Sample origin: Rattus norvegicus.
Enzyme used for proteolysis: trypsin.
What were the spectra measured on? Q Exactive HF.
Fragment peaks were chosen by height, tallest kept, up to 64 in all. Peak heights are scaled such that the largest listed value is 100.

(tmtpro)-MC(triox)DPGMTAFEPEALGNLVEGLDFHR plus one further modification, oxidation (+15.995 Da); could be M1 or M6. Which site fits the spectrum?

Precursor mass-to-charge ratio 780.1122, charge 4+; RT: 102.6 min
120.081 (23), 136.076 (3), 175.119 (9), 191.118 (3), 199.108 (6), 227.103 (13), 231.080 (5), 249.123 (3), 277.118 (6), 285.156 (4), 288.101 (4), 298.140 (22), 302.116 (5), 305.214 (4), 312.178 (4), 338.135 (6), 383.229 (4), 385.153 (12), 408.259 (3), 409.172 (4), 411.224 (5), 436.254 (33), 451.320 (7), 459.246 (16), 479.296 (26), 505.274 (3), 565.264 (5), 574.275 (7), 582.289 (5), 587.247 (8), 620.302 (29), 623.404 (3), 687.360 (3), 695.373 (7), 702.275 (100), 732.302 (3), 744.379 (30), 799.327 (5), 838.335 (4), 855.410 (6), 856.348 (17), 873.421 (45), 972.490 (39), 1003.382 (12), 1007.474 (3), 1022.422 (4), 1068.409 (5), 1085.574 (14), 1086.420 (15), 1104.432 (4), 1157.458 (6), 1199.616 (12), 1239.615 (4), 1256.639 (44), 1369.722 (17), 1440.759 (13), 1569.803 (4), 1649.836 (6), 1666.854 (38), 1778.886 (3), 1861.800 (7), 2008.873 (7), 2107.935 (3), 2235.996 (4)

M6 fits b1 at 436.254, b3 at 702.275 and b5 at 856.348; the alternative, M1, fails to. M6 carries the modification: (tmtpro)-MC(triox)DPGM(ox)TAFEPEALGNLVEGLDFHR.

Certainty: good
Peaks accounted for: 120.08 immonium F, 175.12 y1, 199.11 EP-28 internal, 227.10 EP internal, 249.12 FE-28 internal, 277.12 FE internal, 285.16 LGN internal, 298.14 PEA internal, 302.12 PGM(ox) internal, 305.21 cleaved tag, 312.18 y2, 408.26 a1, 411.22 PEAL internal, 436.25 b1, 459.25 y3, 574.28 y4, 582.29 PEALGN internal, 587.25 b2, 687.36 y5, 702.28 b3, 744.38 y6, 799.33 b4, 838.34 b5-18, 855.41 y7-18, 856.35 b5, 873.42 y7, 972.49 y8, 1003.38 b6, 1085.57 y9, 1086.42 b7-18, 1104.43 b7, 1157.46 b8-18, 1199.62 y10, 1239.62 y11-17, 1256.64 y11, 1369.72 y12, 1440.76 y13, 1569.80 y14, 1649.84 y15-17, 1666.85 y15, 1861.80 b14